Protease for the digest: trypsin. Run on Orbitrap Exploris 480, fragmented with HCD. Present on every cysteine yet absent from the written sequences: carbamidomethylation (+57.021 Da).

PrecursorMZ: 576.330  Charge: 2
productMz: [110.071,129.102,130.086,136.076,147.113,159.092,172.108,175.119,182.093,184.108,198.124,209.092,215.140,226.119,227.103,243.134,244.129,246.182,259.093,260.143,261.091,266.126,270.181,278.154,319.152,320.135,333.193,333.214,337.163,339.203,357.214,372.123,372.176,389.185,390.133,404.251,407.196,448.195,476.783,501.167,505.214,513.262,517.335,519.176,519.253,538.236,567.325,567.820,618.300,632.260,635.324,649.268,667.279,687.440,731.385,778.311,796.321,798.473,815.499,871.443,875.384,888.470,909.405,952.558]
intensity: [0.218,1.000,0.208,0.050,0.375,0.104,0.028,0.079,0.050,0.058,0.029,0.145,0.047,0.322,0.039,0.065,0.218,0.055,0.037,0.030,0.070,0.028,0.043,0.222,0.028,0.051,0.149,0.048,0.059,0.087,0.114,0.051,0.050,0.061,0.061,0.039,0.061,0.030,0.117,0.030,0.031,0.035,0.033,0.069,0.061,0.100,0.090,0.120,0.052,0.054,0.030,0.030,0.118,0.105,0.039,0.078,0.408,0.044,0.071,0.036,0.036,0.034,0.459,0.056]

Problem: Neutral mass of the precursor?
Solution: Neutral mass: 1150.645 Da; formula: (m/z − 1.00728) × 2.

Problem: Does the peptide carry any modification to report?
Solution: No, there is none to report.

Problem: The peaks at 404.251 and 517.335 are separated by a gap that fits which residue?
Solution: The peaks are 113.084 apart, matching leucine or isoleucine (L/I) with residue mass 113.084.

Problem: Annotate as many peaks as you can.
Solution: 147.11 [y1 +K] | 246.18 [y2 +V] | 333.21 [y3 +S] | 404.25 [y4 +A] | 517.34 [y5 +L] | 687.44 [y7 +GI] | 815.50 [y8 +Q] | 952.56 [y9 +H] | 476.78 [y9^2] | 337.16 [b3 +QAH] | 635.32 [b6 +QGI] | 129.10 [y1-18] | 130.09 [y1-17] | 798.47 [y8-17] | 182.09 [b2-18] | 319.15 [b3-18] | 320.14 [b3-17] | 448.20 [b4-17] | 505.21 [b5-17] | 618.30 [b6-17] | 731.39 [b7-17] | 888.47 [b9-18] | 172.11 [a2] | 567.33 [p-18^2] | 567.82 [p-17^2] | 110.07 [imm. H]

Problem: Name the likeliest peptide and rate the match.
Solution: QAHQGILASVK
Chance of being right: 0.99

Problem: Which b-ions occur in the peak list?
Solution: b3 and b6.